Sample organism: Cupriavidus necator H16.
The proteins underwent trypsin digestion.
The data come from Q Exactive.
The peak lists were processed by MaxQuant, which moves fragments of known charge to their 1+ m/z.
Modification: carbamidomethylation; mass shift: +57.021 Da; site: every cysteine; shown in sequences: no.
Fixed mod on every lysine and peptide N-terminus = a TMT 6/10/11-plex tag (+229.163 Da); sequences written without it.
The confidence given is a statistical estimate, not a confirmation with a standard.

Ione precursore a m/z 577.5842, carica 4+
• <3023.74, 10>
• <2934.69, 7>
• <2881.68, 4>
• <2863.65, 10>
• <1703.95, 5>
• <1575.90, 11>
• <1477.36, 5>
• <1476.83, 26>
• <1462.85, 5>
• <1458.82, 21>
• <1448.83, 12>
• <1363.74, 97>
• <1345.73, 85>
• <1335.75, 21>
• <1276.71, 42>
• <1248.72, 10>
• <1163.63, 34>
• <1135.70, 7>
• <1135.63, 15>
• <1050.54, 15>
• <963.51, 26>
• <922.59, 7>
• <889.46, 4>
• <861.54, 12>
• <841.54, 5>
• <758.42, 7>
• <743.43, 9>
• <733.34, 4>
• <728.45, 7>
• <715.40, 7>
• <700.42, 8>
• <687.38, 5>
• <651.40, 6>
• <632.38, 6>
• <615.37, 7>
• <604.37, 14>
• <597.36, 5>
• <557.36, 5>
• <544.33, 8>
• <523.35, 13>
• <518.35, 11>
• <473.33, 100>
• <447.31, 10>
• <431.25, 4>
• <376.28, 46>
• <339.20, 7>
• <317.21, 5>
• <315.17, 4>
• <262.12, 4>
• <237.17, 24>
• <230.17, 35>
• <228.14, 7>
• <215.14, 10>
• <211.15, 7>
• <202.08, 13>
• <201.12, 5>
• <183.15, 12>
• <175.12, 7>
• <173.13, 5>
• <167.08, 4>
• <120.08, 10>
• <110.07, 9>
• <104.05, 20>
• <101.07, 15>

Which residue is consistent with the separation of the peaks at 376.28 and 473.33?
Observed 97.05, residue mass 97.05, matched to proline (P).

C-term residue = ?
K (lysine).

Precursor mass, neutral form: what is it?
From (m/z − 1.00728) × 4 we get 2306.308 Da.

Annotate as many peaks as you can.
y1 +K = 376.28, y2 +P = 473.33, y2^2 = 237.17, y3 +M = 604.37, b6 = 963.51, b7 +S = 1050.54, b8 +L = 1163.63, b9 +L = 1276.71, b10 +S = 1363.74, b11 +I = 1476.83, b12 +V = 1575.90, b13 +Q = 1703.95, y4-NH3 = 715.40, b10-H2O = 1345.73, b11-H2O = 1458.82, a8 = 1135.63, a9 = 1248.72, a10 = 1335.75, a11 = 1448.83, int(SL-CO) = 173.13, int(SL) = 201.12, int(VQ) = 228.14, immonium Q = 101.07, immonium M = 104.05, cleaved tag = 230.17

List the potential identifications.
YLRGEDSLLSIVQMPK (99%)

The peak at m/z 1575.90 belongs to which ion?
The peak at m/z 1575.90 is b12: the first 12 residues (YLRGEDSLLSIV), charge 1+.

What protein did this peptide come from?
N5-carboxyaminoimidazole ribonucleotide mutase (purE, Q0KE52), residues 96 to 111.

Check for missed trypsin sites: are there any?
1 left uncut: after R3.

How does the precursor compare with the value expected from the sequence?
Taking 577.5841 as the calculated m/z, the error equals +0.1 ppm.